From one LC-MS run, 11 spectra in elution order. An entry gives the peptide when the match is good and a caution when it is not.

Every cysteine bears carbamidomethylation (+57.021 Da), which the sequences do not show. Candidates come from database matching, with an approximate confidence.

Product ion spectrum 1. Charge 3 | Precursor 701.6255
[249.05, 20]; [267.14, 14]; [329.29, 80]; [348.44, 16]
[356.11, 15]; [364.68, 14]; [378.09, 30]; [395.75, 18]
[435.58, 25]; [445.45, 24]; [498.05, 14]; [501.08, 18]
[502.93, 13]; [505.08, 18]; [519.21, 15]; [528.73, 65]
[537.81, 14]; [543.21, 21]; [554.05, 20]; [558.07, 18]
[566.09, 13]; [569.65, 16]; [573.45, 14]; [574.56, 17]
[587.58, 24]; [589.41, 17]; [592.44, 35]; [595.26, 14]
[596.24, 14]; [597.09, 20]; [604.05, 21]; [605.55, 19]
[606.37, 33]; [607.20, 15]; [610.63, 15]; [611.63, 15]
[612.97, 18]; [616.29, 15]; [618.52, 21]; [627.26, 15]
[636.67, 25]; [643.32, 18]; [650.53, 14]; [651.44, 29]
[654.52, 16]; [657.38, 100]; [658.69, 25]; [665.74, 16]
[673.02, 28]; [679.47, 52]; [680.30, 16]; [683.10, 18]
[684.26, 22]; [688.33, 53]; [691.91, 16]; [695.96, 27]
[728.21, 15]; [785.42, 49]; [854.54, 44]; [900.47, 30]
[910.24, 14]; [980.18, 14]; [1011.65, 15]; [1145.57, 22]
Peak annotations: 657.38 [y5], 329.29 [y5++], 728.21 [y6], 785.42 [y7], 900.47 [y8], 673.02 [y12++], 854.54 [y15++], 267.14 [b2], 688.33 [b12++], 249.05 [b2-H2O], 378.09 [b3-H2O], 528.73 [b9-H2O++], 679.47 [b12-H2O++], 537.81 [b9++ or y14+++], 695.96 [precursor-H2O+++]
Top hit: EHEPEHEADEDGAPQEQR, probable, 90%
Elemental formula: C84H123N27O37; Intensity explained: 41%; Peptide ends: one end was not made by the enzyme

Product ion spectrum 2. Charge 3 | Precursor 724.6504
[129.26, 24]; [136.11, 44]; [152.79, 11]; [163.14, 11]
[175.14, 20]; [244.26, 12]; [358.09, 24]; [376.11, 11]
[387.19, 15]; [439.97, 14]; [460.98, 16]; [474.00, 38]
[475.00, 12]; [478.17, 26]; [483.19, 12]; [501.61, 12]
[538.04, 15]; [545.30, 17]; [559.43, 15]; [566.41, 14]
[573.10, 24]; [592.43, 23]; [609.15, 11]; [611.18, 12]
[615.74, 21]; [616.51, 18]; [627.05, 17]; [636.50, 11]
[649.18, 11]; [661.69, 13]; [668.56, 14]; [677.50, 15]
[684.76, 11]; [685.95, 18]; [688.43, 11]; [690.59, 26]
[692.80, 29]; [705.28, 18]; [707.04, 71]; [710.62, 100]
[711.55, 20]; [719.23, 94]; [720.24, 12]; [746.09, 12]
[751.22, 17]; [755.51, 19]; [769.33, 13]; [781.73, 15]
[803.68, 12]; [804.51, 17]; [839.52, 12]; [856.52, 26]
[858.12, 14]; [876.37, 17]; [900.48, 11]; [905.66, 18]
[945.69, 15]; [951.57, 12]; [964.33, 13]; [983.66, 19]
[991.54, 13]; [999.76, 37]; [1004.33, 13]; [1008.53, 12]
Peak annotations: 175.14 [y1], 611.18 [y14++], 668.56 [y16++], 951.57 [b10], 1008.53 [b11], 856.52 [b19++], 999.76 [b23++], 387.19 [y4-NH3], 705.28 [y8-NH3], 163.14 [a1]
Top hit: [Carbamyl]-FGGGGDRFGGGGGGDRFGGGGGDR, unlikely, 30%

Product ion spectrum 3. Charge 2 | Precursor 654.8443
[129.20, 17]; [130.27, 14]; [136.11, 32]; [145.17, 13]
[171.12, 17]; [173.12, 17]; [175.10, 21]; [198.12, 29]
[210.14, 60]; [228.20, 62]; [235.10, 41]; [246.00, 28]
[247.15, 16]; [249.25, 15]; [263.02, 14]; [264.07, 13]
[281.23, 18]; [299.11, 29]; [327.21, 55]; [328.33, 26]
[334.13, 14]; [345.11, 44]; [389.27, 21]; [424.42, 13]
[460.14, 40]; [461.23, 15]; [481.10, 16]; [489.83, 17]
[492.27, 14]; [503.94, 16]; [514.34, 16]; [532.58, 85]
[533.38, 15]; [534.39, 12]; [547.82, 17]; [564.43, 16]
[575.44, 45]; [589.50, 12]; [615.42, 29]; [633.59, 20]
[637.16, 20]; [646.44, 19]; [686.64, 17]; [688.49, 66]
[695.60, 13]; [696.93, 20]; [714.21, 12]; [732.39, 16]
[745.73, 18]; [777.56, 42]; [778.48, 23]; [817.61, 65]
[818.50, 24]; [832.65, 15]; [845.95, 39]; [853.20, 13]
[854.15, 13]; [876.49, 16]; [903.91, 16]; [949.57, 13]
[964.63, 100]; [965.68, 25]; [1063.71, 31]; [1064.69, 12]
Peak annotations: 389.27 [y4], 460.14 [y5], 575.44 [y6], 688.49 [y7], 817.61 [y8], 964.63 [y9], 1063.71 [y10], 532.58 [y10++], 145.17 [b1], 246.00 [b2], 492.27 [b4], 129.20 [y1-H2O], 228.20 [b2-H2O], 327.21 [b3-H2O], 345.11 [b3 or y7++], 461.23 [y5 isotope], 818.50 [y8 isotope], 965.68 [y9 isotope], 1064.69 [y10 isotope]
Top hit: [Carbamyl]-TTVFEIDAGGKK, probable, 85%
Elemental formula: C57H93N15O20; Intensity explained: 46%

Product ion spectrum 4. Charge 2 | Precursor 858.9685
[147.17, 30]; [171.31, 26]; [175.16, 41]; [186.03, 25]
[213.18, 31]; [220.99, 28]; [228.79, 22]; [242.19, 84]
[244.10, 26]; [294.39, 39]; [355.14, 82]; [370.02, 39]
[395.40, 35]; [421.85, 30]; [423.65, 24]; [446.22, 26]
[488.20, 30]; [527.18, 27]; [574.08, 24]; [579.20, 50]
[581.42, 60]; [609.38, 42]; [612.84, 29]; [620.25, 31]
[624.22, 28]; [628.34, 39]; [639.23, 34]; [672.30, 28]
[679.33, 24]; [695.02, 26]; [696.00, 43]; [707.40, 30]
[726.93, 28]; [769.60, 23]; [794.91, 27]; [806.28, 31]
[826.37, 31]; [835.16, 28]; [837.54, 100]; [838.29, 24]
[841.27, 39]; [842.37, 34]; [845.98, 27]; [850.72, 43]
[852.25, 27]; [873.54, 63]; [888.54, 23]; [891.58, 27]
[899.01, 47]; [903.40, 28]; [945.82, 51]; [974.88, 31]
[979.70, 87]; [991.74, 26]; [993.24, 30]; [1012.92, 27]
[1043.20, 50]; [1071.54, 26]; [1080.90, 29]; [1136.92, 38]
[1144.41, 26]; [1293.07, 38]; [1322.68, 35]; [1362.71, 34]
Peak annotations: 147.17 [y1], 294.39 [y2], 395.40 [y3], 581.42 [y5], 1362.71 [y13], 242.19 [b2], 355.14 [b3], 1322.68 [b13], 679.33 [y6-NH3]
Top hit: [Carbamyl]-VVIAGEVRGPDSVTFK, likely, 80%

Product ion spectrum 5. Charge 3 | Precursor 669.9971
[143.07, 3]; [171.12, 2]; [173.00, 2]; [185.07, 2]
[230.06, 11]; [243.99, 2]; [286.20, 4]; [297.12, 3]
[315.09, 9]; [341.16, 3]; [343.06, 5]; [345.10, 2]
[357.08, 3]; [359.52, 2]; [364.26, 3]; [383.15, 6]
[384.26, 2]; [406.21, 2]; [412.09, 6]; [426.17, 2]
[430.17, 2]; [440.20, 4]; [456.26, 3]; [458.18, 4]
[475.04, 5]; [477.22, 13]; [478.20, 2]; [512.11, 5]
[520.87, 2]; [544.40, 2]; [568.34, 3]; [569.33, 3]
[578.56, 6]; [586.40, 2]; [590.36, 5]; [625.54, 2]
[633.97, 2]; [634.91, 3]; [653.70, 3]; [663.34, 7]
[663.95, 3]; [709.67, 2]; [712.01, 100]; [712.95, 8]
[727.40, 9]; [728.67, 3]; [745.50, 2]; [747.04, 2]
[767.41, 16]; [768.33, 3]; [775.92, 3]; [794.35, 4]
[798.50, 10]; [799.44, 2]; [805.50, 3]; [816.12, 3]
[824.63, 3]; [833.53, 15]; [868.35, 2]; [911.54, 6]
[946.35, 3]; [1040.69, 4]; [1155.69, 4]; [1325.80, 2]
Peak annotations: 406.21 [y4], 477.22 [y5], 590.36 [y6], 727.40 [y7], 364.26 [y7++], 798.50 [y8], 911.54 [y9], 456.26 [y9++], 1040.69 [y10], 520.87 [y10++], 1155.69 [y11], 578.56 [y11++], 634.91 [y12++], 1325.80 [y13], 663.34 [y13++], 712.01 [y14++], 775.92 [y15++], 833.53 [y16++], 173.00 [b2], 230.06 [b3], 343.06 [b4], 458.18 [b5], 440.20 [b5-H2O], 568.34 [b6-H2O], 315.09 [a4], 478.20 [y5 isotope], 799.44 [y8 isotope]
Top hit: N[Deamidated]GGLDQPGLDEIAHLASSGR, confident, 98%
Elemental formula: C83H134N26O32; Intensity explained: 67%

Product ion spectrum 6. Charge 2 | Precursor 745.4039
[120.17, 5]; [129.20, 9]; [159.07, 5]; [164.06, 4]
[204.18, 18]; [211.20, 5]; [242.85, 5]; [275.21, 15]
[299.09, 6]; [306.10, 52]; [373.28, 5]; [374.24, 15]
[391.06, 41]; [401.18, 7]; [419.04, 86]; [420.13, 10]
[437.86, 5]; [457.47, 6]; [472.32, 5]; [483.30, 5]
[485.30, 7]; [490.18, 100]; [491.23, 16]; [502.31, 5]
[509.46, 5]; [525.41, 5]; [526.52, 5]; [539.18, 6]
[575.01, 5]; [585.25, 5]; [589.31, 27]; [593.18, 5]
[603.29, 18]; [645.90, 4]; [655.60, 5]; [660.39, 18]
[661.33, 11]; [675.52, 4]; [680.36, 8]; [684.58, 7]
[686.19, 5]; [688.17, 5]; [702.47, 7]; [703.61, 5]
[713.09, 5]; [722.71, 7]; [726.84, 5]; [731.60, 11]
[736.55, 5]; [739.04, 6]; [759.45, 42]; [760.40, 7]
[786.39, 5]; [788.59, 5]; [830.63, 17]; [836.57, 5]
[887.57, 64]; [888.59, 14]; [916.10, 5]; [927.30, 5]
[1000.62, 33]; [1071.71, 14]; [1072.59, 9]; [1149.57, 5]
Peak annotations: 204.18 [y2], 275.21 [y3], 374.24 [y4], 502.31 [y5], 589.31 [y6], 702.47 [y7], 759.45 [y8], 830.63 [y9], 887.57 [y10], 1000.62 [y11], 1071.71 [y12], 306.10 [b2], 419.04 [b3], 490.18 [b4], 603.29 [b5], 660.39 [b6], 731.60 [b7], 129.20 [y1-H2O], 485.30 [y5-NH3], 401.18 [b3-H2O], 472.32 [b4-H2O], 585.25 [b5-H2O], 164.06 [a1], 391.06 [a3], 736.55 [precursor-H2O++], 420.13 [b3 isotope], 491.23 [b4 isotope], 888.59 [y10 isotope], 1072.59 [y12 isotope]
Top hit: [Formyl]-YNLALGAGLSQVAGK, probable, 85%
Elemental formula: C66H108N18O21; Intensity explained: 78%

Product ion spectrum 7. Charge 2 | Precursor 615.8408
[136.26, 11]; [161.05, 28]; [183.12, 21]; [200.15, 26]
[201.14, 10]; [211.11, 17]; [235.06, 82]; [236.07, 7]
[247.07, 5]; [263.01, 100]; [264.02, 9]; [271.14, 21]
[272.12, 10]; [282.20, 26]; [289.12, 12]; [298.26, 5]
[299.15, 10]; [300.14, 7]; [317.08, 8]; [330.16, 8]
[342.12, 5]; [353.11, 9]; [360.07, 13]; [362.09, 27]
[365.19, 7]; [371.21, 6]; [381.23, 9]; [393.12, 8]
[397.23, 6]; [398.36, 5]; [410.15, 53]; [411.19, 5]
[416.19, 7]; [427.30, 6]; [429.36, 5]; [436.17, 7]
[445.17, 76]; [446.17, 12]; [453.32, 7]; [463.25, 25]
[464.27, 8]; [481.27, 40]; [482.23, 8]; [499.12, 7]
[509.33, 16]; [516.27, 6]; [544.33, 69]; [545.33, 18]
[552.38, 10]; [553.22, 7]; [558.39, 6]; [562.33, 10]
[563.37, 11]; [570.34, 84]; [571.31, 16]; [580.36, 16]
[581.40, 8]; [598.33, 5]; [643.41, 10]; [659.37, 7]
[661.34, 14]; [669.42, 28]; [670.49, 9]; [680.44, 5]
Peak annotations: 161.05 [y2], 289.12 [y3], 360.07 [y4], 570.34 [y6], 669.42 [y7], 263.01 [b2], 362.09 [b3], 463.25 [b4], 562.33 [b5], 661.34 [b6], 271.14 [y3-H2O], 342.12 [y4-H2O], 445.17 [b4-H2O], 544.33 [b5-H2O], 643.41 [b6-H2O], 235.06 [a2], 446.17 [b4-H2O isotope], 464.27 [b4 isotope], 545.33 [b5-H2O isotope], 571.31 [y6 isotope], 670.49 [y7 isotope]
Top hit: DFVTVVPLAQAA, confident, 99%
Elemental formula: C57H91N13O17; Intensity explained: 59%; Peptide ends: one end was not made by the enzyme

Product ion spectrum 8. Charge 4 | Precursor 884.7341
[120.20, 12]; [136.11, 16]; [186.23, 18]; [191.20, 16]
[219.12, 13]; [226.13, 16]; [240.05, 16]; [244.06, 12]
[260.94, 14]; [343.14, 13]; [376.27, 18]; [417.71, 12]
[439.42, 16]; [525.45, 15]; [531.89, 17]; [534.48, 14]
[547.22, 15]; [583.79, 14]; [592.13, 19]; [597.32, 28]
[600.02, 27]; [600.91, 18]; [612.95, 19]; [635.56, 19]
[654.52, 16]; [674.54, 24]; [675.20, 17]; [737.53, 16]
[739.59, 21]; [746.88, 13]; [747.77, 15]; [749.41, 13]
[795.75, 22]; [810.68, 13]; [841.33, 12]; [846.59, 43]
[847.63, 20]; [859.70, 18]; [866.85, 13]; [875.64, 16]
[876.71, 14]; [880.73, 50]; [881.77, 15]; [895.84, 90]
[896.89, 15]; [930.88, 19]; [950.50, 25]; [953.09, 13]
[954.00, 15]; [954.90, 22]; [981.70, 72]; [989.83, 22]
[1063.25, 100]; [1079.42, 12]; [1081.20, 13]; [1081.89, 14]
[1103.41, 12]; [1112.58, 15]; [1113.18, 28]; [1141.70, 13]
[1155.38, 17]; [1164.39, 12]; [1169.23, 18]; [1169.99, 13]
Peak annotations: 749.41 [y6], 846.59 [y7], 895.84 [y16++], 953.09 [y17++], 981.70 [y18++], 1063.25 [y19++], 1112.58 [y20++], 1169.23 [y21++], 841.33 [y23+++], 219.12 [b2], 674.54 [b7], 1141.70 [b24-H2O++], 191.20 [a2], 120.20 [immonium F], 136.11 [immonium Y], 847.63 [y7 isotope]
Top hit: AFLDAGVPGDALALVYGDPAEISGYLIPHPVIRK via the M+1 peak, probable, 90%
Elemental formula: C165H256N40O46; Intensity explained: 37%

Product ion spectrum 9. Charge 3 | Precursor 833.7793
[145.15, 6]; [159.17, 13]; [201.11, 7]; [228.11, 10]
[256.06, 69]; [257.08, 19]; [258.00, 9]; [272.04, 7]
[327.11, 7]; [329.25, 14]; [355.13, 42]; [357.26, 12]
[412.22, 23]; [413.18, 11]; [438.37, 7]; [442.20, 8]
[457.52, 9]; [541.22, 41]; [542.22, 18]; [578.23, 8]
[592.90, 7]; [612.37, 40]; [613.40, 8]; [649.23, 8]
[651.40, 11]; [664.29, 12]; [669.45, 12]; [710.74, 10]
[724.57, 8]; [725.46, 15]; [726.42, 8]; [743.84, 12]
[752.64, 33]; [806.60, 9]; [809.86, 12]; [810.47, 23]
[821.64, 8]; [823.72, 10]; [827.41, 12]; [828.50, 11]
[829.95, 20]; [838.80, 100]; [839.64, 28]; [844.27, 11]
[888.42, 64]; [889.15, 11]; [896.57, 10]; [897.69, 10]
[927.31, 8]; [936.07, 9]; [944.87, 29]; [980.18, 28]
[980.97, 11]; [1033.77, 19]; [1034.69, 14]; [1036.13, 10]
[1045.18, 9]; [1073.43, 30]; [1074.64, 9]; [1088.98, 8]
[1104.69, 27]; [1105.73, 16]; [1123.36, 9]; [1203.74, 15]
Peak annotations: 272.04 [y2], 329.25 [y3], 442.20 [y4], 896.57 [y8], 1033.77 [y9], 1104.69 [y10], 1203.74 [y11], 752.64 [y14++], 809.86 [y15++], 838.80 [y16++], 888.42 [y17++], 944.87 [y18++], 980.18 [y19++], 1073.43 [y21++], 256.06 [b2], 355.13 [b3], 412.22 [b4], 541.22 [b5], 612.37 [b6], 725.46 [b7], 651.40 [y6-NH3], 228.11 [a2], 327.11 [a3], 542.22 [b5 isotope], 613.40 [b6 isotope], 726.42 [b7 isotope], 1034.69 [y9 isotope], 1105.73 [y10 isotope]
Top hit: [Formyl]-VQVGEALVGDGNEVAHIDLIIGPR, probable, 90%
Elemental formula: C109H179N31O36; Intensity explained: 64%

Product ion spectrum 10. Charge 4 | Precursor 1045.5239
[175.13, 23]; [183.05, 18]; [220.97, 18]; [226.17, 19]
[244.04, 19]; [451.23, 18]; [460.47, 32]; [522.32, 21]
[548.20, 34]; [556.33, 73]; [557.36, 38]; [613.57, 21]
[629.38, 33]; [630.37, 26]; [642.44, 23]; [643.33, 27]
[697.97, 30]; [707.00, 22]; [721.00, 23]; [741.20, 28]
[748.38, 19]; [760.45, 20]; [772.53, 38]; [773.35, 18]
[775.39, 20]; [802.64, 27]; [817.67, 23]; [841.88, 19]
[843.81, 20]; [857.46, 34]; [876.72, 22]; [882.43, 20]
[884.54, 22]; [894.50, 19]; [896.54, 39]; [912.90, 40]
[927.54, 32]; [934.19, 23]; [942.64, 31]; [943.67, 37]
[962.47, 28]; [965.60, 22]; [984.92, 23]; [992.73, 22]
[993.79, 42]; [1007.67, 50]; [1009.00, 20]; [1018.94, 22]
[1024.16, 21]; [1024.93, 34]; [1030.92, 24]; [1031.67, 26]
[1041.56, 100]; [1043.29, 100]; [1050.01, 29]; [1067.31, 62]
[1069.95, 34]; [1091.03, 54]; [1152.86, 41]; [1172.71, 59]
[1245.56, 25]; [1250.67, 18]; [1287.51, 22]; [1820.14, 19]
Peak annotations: 175.13 [y1], 613.57 [y5], 548.20 [y10++], 697.97 [y13++], 962.47 [y18++], 1018.94 [y19++], 1091.03 [y21++], 1172.71 [y22++], 1050.01 [y30+++], 183.05 [b2-H2O]
Top hit: LSIDEMQGGTFTITNGGIYGSLMSTPILN[Deamidated]APQSGILGMHR, likely, 70% or LSIDEMQGGTFTITNGGIYGSLMSTPILNAPQSGILGMHR via the M+1 peak, unlikely, 10%
Either deamidation, or the instrument picked a heavier isotope.

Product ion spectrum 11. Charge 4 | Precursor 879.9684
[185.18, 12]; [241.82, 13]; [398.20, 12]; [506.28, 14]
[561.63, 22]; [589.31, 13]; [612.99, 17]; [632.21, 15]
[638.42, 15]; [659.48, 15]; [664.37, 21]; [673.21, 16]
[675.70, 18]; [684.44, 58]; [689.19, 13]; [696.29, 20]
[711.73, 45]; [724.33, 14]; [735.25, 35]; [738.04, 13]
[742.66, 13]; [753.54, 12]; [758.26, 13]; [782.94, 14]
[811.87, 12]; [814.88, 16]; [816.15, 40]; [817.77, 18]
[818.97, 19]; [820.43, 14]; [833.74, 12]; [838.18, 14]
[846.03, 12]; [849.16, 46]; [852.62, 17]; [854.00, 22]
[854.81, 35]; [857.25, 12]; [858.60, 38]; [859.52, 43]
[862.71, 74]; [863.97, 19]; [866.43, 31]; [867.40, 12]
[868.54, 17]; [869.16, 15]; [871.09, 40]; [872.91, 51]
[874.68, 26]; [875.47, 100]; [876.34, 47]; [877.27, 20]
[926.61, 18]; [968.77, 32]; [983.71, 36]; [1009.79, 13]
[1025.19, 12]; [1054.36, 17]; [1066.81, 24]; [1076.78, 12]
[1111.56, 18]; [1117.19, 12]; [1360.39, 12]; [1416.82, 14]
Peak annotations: 684.44 [y6], 926.61 [y8], 983.71 [y9], 968.77 [b18++], 1025.19 [b19++], 1111.56 [b21++], 1360.39 [b26++], 1416.82 [b27++], 875.47 [precursor-H2O++++]
Top hit: KKLSGDFNEANDAFIDAVLTALQAGEIPLDLAR via the M+1 peak, possible, 45%

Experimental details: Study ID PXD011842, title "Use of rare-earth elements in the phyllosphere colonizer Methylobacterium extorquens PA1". The sample derives from Methylorubrum extorquens PA1. Conditions of this sample: strain: PA1; material: bacterial cells. Protease used: trypsin. Tandem mass spectra were obtained on Orbitrap Fusion by means of HCD fragmentation. The fragment scans are low resolution (about ±0.5 m/z).